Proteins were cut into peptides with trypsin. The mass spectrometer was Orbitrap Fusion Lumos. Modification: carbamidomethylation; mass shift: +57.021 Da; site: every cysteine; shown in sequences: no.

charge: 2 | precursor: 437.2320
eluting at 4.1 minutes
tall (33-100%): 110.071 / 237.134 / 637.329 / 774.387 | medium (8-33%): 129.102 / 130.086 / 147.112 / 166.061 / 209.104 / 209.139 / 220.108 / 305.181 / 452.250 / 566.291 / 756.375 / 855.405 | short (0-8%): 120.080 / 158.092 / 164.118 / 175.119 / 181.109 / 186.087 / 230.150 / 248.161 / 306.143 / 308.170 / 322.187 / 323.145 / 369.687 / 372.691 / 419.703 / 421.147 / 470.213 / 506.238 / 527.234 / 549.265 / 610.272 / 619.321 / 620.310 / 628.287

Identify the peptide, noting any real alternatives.
* VHLDFSR, probability 0.85
* another sequence or form, probability 0.15

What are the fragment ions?
y1 +R: 175.119
y5: 637.329
y6 +H: 774.387
b2 +VH: 237.134
y1-NH3: 158.092
y4-H2O: 506.238
y5-H2O: 619.321
y5-NH3: 620.310
y6-H2O: 756.375
a2: 209.139
H immonium: 110.071
F immonium: 120.080

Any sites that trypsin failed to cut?
Count: 0.